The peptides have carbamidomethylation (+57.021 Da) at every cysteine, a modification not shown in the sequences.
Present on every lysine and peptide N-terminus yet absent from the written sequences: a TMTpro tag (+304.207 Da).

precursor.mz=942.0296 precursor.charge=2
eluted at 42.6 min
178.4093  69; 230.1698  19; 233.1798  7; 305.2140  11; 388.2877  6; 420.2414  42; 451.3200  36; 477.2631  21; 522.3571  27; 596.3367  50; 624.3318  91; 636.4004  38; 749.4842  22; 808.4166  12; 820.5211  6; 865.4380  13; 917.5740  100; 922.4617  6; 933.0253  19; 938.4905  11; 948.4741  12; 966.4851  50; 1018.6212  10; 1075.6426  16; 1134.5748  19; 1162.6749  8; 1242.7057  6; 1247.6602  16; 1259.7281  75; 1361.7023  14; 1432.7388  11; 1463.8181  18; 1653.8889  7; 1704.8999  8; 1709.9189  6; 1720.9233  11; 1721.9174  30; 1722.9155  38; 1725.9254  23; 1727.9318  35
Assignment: DGFPSGTPALNAK
ID confidence: 99%
Next best: none in contention
PTMs: only the fixed ones
Chemical formula: C72[13C]14H137N17[15N]4O25
Share of listed intensity explained: 74%
Cleavages seen: 12 of 12
Organism: Homo sapiens
Fragment ions: intact tag = 305.2140, b1 = 420.2414, y1 = 451.3200, b2 = 477.2631, y2 = 522.3571, a3 = 596.3367, b3 = 624.3318, y3 = 636.4004, y4 = 749.4842, b5 = 808.4166, y5 = 820.5211, b6 = 865.4380, y6 = 917.5740, prec-18^2 = 933.0253, a7 = 938.4905, b7-18 = 948.4741, b7 = 966.4851, y7 = 1018.6212, y8 = 1075.6426, b9 = 1134.5748, y9 = 1162.6749, y10-17 = 1242.7057, b10 = 1247.6602, y10 = 1259.7281, b11 = 1361.7023, b12 = 1432.7388, y12 = 1463.8181

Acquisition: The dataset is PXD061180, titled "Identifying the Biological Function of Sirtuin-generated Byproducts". Source species: Homo sapiens. Experimental condition: strain: HCT116; material: cell lysate; extract: soluble fraction after 48-58 °C heat gradient; multiplexed treatments: water control, O-acetyl-ADP-ribose, ADP-ribose, nicotinamide, NAD, AMP (1 mM each). Cleaved with trypsin. The fragmentation method was HCD, and the measurements were made on Orbitrap Fusion Lumos.